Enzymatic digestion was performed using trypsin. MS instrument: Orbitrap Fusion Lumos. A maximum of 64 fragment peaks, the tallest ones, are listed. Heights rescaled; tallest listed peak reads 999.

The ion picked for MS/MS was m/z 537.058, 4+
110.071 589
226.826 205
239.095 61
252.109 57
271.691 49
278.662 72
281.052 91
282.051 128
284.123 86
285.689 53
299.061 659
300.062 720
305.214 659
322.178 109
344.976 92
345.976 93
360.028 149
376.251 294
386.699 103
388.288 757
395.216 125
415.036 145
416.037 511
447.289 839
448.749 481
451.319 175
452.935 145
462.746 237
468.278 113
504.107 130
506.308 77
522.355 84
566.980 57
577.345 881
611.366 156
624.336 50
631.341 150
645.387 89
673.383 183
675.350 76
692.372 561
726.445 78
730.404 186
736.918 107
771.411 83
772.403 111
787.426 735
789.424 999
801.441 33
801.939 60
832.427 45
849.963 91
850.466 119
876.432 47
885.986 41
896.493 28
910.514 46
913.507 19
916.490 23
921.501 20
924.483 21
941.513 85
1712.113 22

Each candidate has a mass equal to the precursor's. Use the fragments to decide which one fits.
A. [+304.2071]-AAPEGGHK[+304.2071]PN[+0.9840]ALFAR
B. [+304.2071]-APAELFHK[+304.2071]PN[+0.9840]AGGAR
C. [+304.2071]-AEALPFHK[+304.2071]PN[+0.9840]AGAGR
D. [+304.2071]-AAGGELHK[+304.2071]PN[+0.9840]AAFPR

A
Compare the matched b and y ions: 18 for A, 4 for B, 1 for C and 4 for D.

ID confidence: very strong
What each peak is:
- Imm-H, 110.071
- internal GGH, 252.109
- internal PEG, 284.123
- tag ion, 305.214
- b1, 376.251
- y7-17^2, 386.699
- y7^2, 395.216
- b2, 447.289
- b8^3, 452.935
- b7^2, 462.746
- y4, 506.308
- y13^3, 566.980
- y5, 577.345
- y8^2, 611.366
- a4, 645.387
- b4, 673.383
- y6-17, 675.350
- y6, 692.372
- b5, 730.404
- y11^2, 736.918
- y7-17, 772.403
- b6, 787.426
- y7, 789.424
- y12^2, 801.441
- y12^2+i, 801.939
- y13^2, 849.963
- y13^2+i, 850.466
- a7, 896.493
- b7, 924.483